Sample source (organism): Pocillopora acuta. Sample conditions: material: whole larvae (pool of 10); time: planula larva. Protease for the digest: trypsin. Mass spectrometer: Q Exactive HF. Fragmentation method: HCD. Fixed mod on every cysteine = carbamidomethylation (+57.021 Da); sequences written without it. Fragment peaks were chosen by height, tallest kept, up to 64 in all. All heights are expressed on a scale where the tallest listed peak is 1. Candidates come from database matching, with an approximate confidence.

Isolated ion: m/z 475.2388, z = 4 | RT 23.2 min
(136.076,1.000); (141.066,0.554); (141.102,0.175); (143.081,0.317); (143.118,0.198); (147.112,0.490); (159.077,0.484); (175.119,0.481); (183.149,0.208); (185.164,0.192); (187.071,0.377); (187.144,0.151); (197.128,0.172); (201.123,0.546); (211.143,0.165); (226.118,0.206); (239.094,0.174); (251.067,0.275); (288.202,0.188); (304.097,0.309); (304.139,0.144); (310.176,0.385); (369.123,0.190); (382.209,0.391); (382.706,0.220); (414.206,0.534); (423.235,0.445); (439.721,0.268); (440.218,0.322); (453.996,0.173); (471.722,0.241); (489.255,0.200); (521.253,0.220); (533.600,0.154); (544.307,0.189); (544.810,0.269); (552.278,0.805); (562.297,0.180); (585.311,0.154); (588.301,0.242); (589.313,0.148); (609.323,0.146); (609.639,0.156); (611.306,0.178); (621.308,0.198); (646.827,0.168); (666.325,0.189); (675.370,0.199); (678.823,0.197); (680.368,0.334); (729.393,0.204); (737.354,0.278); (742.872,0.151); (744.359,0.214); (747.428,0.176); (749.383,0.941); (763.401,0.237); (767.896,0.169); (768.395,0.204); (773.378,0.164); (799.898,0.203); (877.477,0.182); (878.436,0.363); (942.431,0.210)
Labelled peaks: y4 (552.28), b4 (414.21), a2 (159.08), y1 (175.12), y3 (423.24), b2 (187.07), y7-CH4SO (878.44), y5 (680.37), y7-CH4SO 2+ (439.72), y7 2+ (471.72), y8 2+ (521.25), b7 (744.36), y7 (942.43), y13-CH4SO 2+ iso1 (768.40), y13 2+ (799.90), y8-CH4SO 2+ (489.26), y10 2+ (621.31), y11 2+ (678.82), y13-CH4SO 2+ (767.90), y11-CH4SO 2+ (646.83), y15 3+ (609.64), y13 3+ (533.60), y12 2+ (742.87), y10-CH4SO 2+ (589.31)
Peptide matches: {"ADINKDSLVDM[Oxidation]KEFTR": 0.99}
Chemical formula: C80H132N22O29S; Calculated mass: 1896.9251 Da; Intensity explained: 38%; Cleavages seen: 13 of 15; Order not fixed by the main ion series: D10-M11, F14-T15